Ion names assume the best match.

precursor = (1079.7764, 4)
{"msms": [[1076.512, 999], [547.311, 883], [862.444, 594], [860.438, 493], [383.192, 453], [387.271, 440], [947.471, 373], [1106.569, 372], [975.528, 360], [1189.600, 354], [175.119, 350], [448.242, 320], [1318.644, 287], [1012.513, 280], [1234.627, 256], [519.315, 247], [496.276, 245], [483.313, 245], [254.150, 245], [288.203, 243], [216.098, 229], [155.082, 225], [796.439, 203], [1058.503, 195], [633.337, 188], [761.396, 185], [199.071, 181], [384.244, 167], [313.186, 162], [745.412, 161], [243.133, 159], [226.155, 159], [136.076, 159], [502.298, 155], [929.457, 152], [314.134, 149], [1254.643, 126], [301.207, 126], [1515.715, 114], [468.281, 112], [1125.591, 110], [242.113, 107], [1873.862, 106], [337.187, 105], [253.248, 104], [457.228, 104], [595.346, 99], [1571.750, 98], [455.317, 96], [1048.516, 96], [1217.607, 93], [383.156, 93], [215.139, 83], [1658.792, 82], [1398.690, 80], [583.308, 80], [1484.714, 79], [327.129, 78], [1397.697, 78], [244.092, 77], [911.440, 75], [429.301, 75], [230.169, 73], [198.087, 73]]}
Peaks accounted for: y1 +R at 175.119 | y2 +L at 288.203 | y3 +V at 387.271 | y4 +D at 502.298 | y5 +M at 633.337 | y6 +Q at 761.396 | y7 +T at 862.444 | y8 +L at 975.528 | y9 +M at 1106.569 | y10 +Q at 1234.627 | y11 +Y at 1397.697 | y12 +S at 1484.714 | y13 +S at 1571.750 | y14 +S at 1658.792 | b1 +(+229.16)-A at 301.207 | b2 +M(+15.99) at 448.242 | b3 +V at 547.311 | b5 +PT at 745.412 | b6 +D at 860.438 | b7 +S at 947.471 | b8 +E at 1076.512 | b9 +I at 1189.600 | b10 +E at 1318.644 | y10-NH3 at 1217.607 | b2-CH4SO at 384.244 | b3-CH4SO at 483.313 | b6-CH4SO at 796.439 | b7-H2O at 929.457 | b8-CH4SO at 1012.513 | b8-H2O at 1058.503 | b9-CH4SO at 1125.591 | b10-CH4SO at 1254.643 | b12-H2O at 1515.715 | a3 at 519.315 | a8 at 1048.516 | int. PG at 155.082 | int. NT-H2O at 198.087 | int. LT at 215.139 | int. NT at 216.098 | int. SPG at 242.113 | int. EI at 243.133 | int. EN at 244.092 | int. PGV at 254.150 | int. PTD at 314.134 | int. PGVE at 383.192 | int. PGVEL at 496.276 | int. PGVELV at 595.346 | imm Y at 136.076 | tag ion at 230.169 | y11+i at 1398.690
Match: (+229.16)-AM(+15.99)VPTDSEIENTNISPGVELVESSSSYQMLTQMDVLR
Confidence: 99%
PTMs: a TMT 6/10/11-plex tag on the N-terminus and oxidation on M2
Molecular formula: C179[13C]4H300N45[15N]O67S3
Mass error: +0.4 ppm
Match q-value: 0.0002
Observed mass: 4315.076 Da
Order taken from the database: P4-T5, N11-S23

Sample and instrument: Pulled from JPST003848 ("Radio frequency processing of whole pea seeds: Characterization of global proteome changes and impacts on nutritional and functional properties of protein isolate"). The sample originates from Lathyrus oleraceus subsp. oleraceus. Experimental condition: material: seed protein isolate. Protease for the digest: trypsin. Spectra from Q Exactive.